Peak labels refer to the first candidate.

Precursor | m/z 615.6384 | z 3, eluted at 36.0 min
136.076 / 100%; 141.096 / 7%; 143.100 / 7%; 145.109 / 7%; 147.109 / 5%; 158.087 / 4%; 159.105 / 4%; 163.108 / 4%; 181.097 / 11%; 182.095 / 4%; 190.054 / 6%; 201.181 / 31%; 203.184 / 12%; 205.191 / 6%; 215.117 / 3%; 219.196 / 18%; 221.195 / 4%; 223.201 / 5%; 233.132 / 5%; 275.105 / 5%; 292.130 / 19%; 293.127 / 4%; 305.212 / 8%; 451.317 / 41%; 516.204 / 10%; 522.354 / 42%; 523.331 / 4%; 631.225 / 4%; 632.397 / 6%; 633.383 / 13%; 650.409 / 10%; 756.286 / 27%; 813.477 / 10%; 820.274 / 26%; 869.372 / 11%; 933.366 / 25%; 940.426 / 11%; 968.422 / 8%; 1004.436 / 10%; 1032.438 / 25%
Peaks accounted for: 136.076 [imm. Y] | 190.054 [b1] | 292.130 [internal YQ] | 305.212 [cleaved tag] | 451.317 [y1] | 516.204 [internal DDRE] | 522.354 [y2] | 633.383 [y3-NH3] | 650.409 [y3] | 813.477 [y4] | 820.274 [b6] | 933.366 [b7] | 1004.436 [a8] | 1032.438 [b8]
Assignment: (ac)-M(ox)DDREDLVYQAK(itraq8)
Probability correct: 0.99
Precursor mass error: +0.3 ppm | Intensity explained: 61% | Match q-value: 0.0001 | Source protein: 14-3-3 protein epsilon (YWHAE, P62258) | Position in protein: 1-12 | Neutral mass: 1843.893 Da | Residues whose order the peaks leave open: D2-D6

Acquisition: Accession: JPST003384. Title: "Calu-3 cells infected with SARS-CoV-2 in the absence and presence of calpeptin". Organism of origin: Homo sapiens. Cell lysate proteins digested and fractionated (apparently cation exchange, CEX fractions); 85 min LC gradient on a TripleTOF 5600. Sample details: strain: Calu-3; material: cells. Cleavage enzyme: trypsin. The experiment used TripleTOF 5600 as its mass spectrometer.